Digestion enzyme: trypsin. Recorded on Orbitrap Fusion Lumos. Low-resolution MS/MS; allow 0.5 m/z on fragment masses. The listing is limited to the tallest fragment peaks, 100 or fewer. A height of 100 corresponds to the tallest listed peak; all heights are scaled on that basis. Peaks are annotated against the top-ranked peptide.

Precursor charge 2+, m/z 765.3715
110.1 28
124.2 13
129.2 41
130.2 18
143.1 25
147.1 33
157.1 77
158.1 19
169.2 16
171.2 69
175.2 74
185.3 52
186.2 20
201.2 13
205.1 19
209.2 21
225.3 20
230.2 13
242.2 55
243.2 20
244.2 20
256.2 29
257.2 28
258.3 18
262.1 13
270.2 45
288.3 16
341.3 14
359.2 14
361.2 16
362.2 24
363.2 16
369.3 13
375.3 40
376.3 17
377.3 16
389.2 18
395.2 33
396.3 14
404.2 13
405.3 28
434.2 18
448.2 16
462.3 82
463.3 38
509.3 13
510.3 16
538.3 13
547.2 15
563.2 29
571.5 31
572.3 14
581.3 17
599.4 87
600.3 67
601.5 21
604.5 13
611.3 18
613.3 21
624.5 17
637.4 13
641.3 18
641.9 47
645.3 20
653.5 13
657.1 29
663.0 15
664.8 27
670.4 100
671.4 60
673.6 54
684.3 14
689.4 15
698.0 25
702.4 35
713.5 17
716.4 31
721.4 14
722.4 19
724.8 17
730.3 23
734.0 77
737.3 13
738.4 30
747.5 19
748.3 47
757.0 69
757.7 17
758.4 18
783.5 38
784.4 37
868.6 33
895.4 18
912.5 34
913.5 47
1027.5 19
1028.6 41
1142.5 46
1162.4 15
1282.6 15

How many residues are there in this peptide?
Peptide length = 14 residues.

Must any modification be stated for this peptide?
Yes, as follows: oxidation on M4.

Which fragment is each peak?
175.2: y1
288.3: y2
375.3: y3
462.3: y4
599.4: y5
670.4: y6
783.5: y7
912.5: y8
1027.5: y9
571.5: y10²⁺
673.6: y12²⁺
185.3: b2
242.2: b3
389.2: b4
270.2: y2-H2O
581.3: y5-H2O
730.3: b7-NH3
913.5: b9-H2O
157.1: a2
361.2: a4
110.1: imm(H)

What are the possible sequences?
- ALGM(ox)NDELAHSSIR - 0.99

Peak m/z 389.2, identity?
The signal at m/z 389.2 corresponds to b4, namely the first 4 residues (ALGM), charge 1+.